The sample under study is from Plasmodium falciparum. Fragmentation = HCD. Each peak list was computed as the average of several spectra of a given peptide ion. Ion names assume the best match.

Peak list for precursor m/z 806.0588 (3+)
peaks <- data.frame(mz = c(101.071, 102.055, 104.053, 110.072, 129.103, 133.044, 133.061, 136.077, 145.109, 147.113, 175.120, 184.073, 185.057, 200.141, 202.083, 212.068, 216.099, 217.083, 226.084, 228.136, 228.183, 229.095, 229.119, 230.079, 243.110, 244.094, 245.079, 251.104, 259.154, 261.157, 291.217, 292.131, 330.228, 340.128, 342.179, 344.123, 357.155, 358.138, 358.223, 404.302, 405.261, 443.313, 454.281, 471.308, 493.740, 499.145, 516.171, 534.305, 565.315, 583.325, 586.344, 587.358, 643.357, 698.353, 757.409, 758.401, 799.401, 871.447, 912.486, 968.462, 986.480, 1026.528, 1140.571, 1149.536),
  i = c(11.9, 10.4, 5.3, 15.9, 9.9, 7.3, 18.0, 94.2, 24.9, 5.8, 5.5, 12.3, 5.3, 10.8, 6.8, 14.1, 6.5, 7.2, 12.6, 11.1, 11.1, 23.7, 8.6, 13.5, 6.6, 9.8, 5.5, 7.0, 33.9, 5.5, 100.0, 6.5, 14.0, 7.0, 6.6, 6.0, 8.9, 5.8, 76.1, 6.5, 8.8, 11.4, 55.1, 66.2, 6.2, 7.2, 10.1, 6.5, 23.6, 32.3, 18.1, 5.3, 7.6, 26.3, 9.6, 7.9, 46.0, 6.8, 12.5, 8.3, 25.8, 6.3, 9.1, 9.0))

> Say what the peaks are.
101.071 -> immonium Q; 102.055 -> immonium E; 136.077 -> immonium Y; 145.109 -> tag ion; 200.141 -> internal IN-CO; 202.083 -> internal ND-CO; 217.083 -> internal TD; 228.136 -> internal IN; 229.095 -> internal NN; 230.079 -> internal ND; 243.110 -> internal QN; 245.079 -> internal DE; 259.154 -> b(1); 291.217 -> y(1); 292.131 -> internal YQ; 330.228 -> a(2); 342.179 -> internal NNL; 344.123 -> internal NND; 357.155 -> internal QNN; 358.223 -> b(2); 443.313 -> a(3); 454.281 -> y(2); 471.308 -> b(3); 565.315 -> y(3)-H2O; 583.325 -> y(3); 698.353 -> y(4); 799.401 -> y(5); 912.486 -> y(6); 968.462 -> b(8)-NH3; 1026.528 -> y(7); 1140.571 -> y(8)

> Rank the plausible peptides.
(+144.10)-NVINGNNDYQNNLTDEYK(+144.10) (confidence 99%)

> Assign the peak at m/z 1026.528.
m/z: 1026.528 | Ion: y(7) | Description: the last 7 residues (NLTDEYK), charge 1+

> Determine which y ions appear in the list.
y1, y2, y3, y4, y5, y6, y7 and y8.